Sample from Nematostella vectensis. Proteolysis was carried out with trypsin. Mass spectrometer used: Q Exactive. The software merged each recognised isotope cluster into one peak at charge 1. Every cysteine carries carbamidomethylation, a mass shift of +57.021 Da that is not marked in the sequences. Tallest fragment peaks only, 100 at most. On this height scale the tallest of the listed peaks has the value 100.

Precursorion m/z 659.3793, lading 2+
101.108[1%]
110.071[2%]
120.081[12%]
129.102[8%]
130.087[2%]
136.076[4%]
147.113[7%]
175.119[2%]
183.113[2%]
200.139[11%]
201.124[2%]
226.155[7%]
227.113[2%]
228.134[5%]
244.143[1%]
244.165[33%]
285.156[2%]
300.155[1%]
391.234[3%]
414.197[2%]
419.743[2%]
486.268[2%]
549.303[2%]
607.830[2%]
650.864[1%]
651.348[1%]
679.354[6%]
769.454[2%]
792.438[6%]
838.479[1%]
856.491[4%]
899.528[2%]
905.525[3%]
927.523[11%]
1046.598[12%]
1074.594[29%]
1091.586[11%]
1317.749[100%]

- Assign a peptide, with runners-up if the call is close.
  SRIEGLLSAFPK
Match confidence: high, 99%

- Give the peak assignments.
  101.108,immonium K
120.081,immonium F
129.102,y1-H2O
130.087,y1-NH3
147.113,y1
226.155,y2-H2O
227.113,b2-NH3
244.143,b2
244.165,y2
300.155,int(IEG)
391.234,y3
419.743,b8-H2O^2
486.268,b4
549.303,y5
650.864,parent-NH3^2
769.454,b7
838.479,b8-H2O
856.491,b8
899.528,a9
927.523,b9
1046.598,a10
1074.594,b10
1317.749,parent